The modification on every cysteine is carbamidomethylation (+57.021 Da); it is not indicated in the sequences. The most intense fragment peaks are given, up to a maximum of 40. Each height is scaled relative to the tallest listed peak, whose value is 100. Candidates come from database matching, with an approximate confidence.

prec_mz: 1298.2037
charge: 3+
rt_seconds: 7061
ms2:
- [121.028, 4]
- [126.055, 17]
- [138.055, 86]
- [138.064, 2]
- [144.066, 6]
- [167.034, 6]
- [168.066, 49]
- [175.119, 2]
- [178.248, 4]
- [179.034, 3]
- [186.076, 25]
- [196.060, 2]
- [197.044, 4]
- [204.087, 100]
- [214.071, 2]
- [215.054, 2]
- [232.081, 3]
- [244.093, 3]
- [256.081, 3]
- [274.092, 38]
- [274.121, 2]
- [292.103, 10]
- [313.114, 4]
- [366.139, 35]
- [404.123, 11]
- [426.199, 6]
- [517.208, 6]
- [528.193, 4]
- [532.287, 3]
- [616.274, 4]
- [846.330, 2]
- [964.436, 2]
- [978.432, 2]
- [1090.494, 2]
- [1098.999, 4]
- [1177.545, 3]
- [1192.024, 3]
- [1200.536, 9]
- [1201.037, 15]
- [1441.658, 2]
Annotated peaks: {"532.287": "y4", "244.093": "b2 +DQ", "404.123": "b3 +C", "517.208": "b4 +I", "616.274": "b5 +V", "846.330": "b7 +DD", "138.055": "HexNAc fragment oxonium", "144.066": "HexNAc fragment oxonium", "168.066": "HexNAc-2H2O oxonium", "186.076": "HexNAc-H2O oxonium", "204.087": "HexNAc oxonium", "366.139": "HexHexNAc oxonium", "528.193": "Hex2HexNAc oxonium", "1098.999": "Y0²⁺", "1200.536": "Y1²⁺", "274.121": "int CI", "1201.037": "Y1²⁺ 13C"}
Proposed peptides:
#1 DQCIVDDITYNVNDTFHK with an N-glycan of about 1696 Da, composition not settled (confidence 0.90)

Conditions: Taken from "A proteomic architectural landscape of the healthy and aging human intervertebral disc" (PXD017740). Taxon: Homo sapiens. Recorded for this sample: material: intervertebral disc; extract: 4M guanidine hydrochloride extract, tryptic peptides; fraction: high pH reversed-phase fraction 2. The digest was prepared with trypsin. MS/MS on Orbitrap Fusion Lumos, fragmentation by HCD.